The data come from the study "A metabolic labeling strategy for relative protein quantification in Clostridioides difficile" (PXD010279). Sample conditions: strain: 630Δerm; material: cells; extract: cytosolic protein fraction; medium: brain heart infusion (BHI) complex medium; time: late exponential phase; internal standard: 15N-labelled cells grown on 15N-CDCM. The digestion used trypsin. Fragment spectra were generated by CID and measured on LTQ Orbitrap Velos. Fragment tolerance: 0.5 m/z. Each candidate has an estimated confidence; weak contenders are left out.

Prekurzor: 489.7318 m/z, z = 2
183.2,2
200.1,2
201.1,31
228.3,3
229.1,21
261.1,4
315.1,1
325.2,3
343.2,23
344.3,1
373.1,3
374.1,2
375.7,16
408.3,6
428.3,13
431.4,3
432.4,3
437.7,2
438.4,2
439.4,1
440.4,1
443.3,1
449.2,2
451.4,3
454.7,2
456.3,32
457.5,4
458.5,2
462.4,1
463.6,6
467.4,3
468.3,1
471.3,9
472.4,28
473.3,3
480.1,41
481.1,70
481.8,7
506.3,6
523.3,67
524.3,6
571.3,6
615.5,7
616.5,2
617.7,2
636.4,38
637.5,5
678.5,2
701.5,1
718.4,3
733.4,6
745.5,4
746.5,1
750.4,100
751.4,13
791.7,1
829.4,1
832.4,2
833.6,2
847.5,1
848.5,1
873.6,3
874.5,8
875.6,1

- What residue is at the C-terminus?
  K, lysine.

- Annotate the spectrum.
  261.1 = y2 +NK, 408.3 = y3 +M[Oxidation], 523.3 = y4 +D, 636.4 = y5 +I, 750.4 = y6 +N, 375.7 = y6(2+), 432.4 = y7(2+) +L, 229.1 = b2 +DL, 343.2 = b3 +N, 456.3 = b4 +I, 571.3 = b5 +D, 718.4 = b6 +M[Oxidation], 832.4 = b7 +N, 506.3 = y4-NH3, 733.4 = y6-NH3, 325.2 = b3-H2O, 201.1 = a2, 428.3 = a4, 481.1 = prec-H2O(2+), 524.3 = y4 M+1, 637.5 = y5 M+1, 751.4 = y6 M+1

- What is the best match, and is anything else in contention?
  DLNIDM[Oxidation]NK
Conf.: 99%
Not ruled out: none in contention